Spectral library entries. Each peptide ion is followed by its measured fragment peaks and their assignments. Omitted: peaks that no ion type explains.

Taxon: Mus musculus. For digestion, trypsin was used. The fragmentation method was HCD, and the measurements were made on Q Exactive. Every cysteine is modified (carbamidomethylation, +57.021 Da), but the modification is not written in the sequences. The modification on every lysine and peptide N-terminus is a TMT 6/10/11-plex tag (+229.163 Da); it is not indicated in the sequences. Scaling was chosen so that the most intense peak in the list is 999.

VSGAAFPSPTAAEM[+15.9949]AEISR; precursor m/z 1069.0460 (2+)
112.088	20	R-NH3 immonium
158.092	24	y1-NH3
175.119	122	y1
230.170	999	tag ion
245.125	39	y2-NH3
262.152	41	y2
270.145	20	PTA internal
301.244	360	a1
329.239	442	b1
375.235	39	y3
416.272	200	b2
445.297	22	a3
470.225	24	PTAAE internal
473.293	354	b3
504.280	22	y4
516.334	257	a4
544.330	726	b4
587.371	168	a5
615.367	976	b5
658.352	132	y6-CH4SO
734.441	157	a6
762.435	430	b6
858.430	30	y8-CH4SO
929.468	22	y9-CH4SO
946.520	64	b8
1037.044	249	precursor-CH4SO²⁺
1037.546	378	precursor-CH4SO²⁺+i
1127.571	103	y11-CH4SO
1214.609	35	y12-CH4SO
1311.656	270	y13-CH4SO
Certainty: 99%

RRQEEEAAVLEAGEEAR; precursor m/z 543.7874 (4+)
102.056	348	E immonium
112.087	72	R-NH3 immonium
158.093	249	y1-NH3
159.077	69	GE-CO internal
175.119	778	y1
187.072	140	GE internal
215.139	95	LE-CO internal
230.170	646	tag ion
243.134	77	LE internal
246.156	334	y2
375.199	220	y3
464.763	124	b5²⁺
504.242	131	y4
520.770	128	b6-NH3²⁺
529.284	303	b6²⁺
556.288	101	b7-NH3²⁺
561.263	374	y5
564.802	450	b7²⁺
591.809	174	b8-NH3²⁺
600.320	999	b8²⁺
632.300	333	y6
641.342	70	b9-NH3²⁺
649.855	481	b9²⁺
706.398	138	b10²⁺
761.342	127	y7
770.918	70	b11²⁺
Certainty: 99%

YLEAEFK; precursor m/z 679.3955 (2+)
102.056	65	E immonium
120.081	50	F immonium
136.076	148	Y immonium
230.171	999	tag ion
365.239	147	a1
376.276	291	y1
393.234	236	b1
478.323	41	a2
506.319	127	b2
523.345	153	y2
607.366	34	a3
635.361	154	b3
652.385	19	y3
706.398	61	b4
723.425	89	y4
835.441	98	b5
852.468	44	y5
965.551	46	y6
Certainty: 99%

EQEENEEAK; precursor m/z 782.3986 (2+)
230.170	999	tag ion
331.218	313	a1
359.213	418	b1
376.276	383	y1
447.313	345	y2
459.277	88	a2
487.272	219	b2
576.355	231	y3
588.318	136	a3
616.314	261	b3
705.393	88	y4
717.359	62	a4
745.357	173	b4
773.389	67	precursor-H2O²⁺
773.890	143	precursor-NH3²⁺
819.441	135	y5
859.403	103	b5
948.488	105	y6
988.440	168	b6
1077.529	61	y7
1117.487	194	b7
Certainty: 99%